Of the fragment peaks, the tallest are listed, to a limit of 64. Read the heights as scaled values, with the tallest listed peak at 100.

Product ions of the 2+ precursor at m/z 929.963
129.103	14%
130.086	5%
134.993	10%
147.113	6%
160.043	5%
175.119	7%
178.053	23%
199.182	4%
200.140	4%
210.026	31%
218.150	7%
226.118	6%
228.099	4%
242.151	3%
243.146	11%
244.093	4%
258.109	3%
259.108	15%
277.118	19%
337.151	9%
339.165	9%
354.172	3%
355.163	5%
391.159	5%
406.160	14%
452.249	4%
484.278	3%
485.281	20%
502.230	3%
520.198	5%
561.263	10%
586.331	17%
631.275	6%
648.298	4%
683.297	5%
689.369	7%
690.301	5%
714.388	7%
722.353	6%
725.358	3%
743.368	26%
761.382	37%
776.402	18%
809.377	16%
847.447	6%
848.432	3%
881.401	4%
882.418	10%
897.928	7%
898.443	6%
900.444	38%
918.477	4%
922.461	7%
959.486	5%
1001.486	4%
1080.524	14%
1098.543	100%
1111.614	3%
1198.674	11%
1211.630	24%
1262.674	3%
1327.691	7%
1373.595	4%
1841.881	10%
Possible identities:
* [Acetyl]-SFENKLPTPLENNDAK	very strong, 99%
Formula: C81H127N21O29
Calculated monoisotopic mass: 1857.9109 Da
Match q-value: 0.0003
From protein: Uncharacterized protein YDR391C (YDR391C, Q04170)
Location: 2-17
Measured neutral mass: 1857.911 Da
Stretches of unproven order: S1-F2, P9-L10, N12-D14
What each peak is: 147.113 (y1); 218.150 (y2); 561.263 (y5); 690.301 (y6); 900.444 (y8); 1001.486 (y9); 1098.543 (y10); 1211.630 (y11); 277.118 (b2); 406.160 (b3); 520.198 (b4); 648.298 (b5); 761.382 (b6); 959.486 (b8); 129.103 (y1-H2O); 130.086 (y1-NH3); 200.140 (y2-H2O); 1080.524 (y10-H2O); 259.108 (b2-H2O); 631.275 (b5-NH3); 743.368 (b6-H2O); 243.146 (int. NK); 244.093 (int. EN); 391.159 (int. FEN); 683.297 (int. PLENND)

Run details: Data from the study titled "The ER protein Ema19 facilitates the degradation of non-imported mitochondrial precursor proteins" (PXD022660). Species listed for the study: Chlamydomonas reinhardtii and Saccharomyces cerevisiae. Experimental condition: material: cell lysate; medium: full medium with 2% glucose; extract: GFP-Trap co-immunoprecipitation, on-bead tryptic digest. Cleaved with trypsin. Instrument: Q Exactive HF. Fragments with a clear isotope pattern were recalculated as singly charged ions.